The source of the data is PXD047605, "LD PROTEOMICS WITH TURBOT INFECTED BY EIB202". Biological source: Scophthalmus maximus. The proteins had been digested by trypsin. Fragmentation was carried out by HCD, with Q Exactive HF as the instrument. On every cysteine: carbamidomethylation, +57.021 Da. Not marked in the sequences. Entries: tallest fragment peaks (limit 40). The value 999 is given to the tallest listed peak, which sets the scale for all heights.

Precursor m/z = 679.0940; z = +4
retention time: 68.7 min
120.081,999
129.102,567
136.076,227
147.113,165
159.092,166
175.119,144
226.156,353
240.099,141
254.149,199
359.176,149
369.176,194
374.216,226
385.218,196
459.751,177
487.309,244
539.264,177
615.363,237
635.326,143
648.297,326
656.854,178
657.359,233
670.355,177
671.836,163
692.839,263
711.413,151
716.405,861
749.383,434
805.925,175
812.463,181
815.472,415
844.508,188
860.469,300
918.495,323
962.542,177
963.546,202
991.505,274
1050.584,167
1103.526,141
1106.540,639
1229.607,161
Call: FKDEQPLNMILDDGGDLTNLVHTK
Probability correct: 90%
Modifications: none | Elemental formula: C118H189N31O40S | Calculated mass: 2712.3429 Da | Precursor mass error: +1.5 ppm | Share of listed intensity explained: 42% | Bond coverage: 9 of 23 | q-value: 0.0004 | Measured neutral mass: 2712.347 Da | Order taken from the database: F1-Q5, P6-M9, D13-L17, N19-V21, H22-T23
Ions assigned:
120.081  immonium F
1106.540  b20-H2O^2+
129.102  y1-H2O
749.383  y14^2+
648.297  b5
692.839  y13^2+
385.218  y3
812.463  y7
805.925  y15^2+
147.113  y1
711.413  y6
359.176  LNM internal
635.326  y12^2+
1103.526  b9